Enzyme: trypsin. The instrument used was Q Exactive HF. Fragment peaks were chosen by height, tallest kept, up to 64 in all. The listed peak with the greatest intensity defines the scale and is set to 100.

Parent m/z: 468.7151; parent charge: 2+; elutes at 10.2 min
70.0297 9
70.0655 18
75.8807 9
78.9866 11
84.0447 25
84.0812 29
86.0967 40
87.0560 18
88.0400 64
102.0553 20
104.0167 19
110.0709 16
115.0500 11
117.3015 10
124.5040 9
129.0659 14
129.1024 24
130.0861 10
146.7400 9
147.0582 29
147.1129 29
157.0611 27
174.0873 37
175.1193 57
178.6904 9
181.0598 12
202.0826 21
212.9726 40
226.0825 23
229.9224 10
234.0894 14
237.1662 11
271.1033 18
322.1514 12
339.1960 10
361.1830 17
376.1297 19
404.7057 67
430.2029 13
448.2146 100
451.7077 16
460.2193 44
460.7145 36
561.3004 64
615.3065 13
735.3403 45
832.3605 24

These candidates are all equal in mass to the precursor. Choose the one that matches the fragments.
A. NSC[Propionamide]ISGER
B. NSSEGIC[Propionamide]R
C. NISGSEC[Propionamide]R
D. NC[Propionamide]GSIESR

Answer A: NSC[Propionamide]ISGER. Per candidate, the matched b and y ions number 7 for A, 3 for B, 1 for C and 1 for D.

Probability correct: 0.99
Labelled peaks: 84.04 (imm E-H2O), 86.10 (imm L/I), 87.06 (a1), 102.06 (imm E), 174.09 (a2), 175.12 (y1), 202.08 (b2), 361.18 (y3), 376.13 (b3), 430.20 (y4-H2O), 448.21 (y4), 561.30 (y5), 735.34 (y6)